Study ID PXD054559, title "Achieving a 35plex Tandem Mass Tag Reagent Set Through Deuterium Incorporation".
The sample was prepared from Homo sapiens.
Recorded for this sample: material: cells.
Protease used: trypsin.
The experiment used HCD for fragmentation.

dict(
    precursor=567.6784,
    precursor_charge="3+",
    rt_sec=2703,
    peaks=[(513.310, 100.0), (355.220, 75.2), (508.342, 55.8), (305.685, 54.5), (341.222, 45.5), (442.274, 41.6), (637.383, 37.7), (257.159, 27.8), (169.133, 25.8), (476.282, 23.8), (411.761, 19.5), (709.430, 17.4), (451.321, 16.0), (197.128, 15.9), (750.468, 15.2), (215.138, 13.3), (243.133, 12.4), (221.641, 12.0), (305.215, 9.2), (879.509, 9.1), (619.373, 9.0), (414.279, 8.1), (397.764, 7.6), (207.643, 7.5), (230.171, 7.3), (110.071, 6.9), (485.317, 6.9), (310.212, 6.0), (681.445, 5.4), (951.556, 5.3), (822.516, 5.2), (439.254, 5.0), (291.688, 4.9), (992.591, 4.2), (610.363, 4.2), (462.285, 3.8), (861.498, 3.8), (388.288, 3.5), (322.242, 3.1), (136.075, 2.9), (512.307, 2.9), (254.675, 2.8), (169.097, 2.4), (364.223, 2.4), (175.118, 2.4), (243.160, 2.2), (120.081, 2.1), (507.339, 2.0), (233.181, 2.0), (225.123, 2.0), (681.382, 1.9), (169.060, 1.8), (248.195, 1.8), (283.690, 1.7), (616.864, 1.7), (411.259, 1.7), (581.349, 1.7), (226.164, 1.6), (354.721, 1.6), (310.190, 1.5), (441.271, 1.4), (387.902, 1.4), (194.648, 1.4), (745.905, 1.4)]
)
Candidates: {"(tmtpro)-HAPVLELEGK(tmtpro)": "99%"}
Error: +0.9 ppm
Explained intensity: 84%
Bonds covered: 9 of 9
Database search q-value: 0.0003
Species: Homo sapiens
Observed mass: 1700.013 Da
Fragment assignments: 451.321 [y1 +K(tmtpro)]; 226.164 [y1^2]; 508.342 [y2 +G]; 254.675 [y2^2]; 637.383 [y3 +E]; 750.468 [y4 +L]; 879.509 [y5 +E]; 992.591 [y6 +L]; 442.274 [b1 +(tmtpro)-H]; 221.641 [b1^2]; 513.310 [b2 +A]; 257.159 [b2^2]; 610.363 [b3 +P]; 305.685 [b3^2]; 709.430 [b4 +V]; 355.220 [b4^2]; 822.516 [b5 +L]; 411.761 [b5^2]; 951.556 [b6 +E]; 476.282 [b6^2]; 619.373 [y3-18]; 310.190 [y3-18^2]; 861.498 [y5-18]; 414.279 [a1]; 485.317 [a2]; 169.097 [internal AP]; 169.133 [internal PV-28]; 197.128 [internal PV]; 215.138 [internal LE-28]; 225.123 [internal LE-18]; 243.133 [internal LE]; 310.212 [internal PVL]; 439.254 [internal PVLE]; 681.382 [internal PVLELE]; 110.071 [immonium H]; 305.215 [tag ion]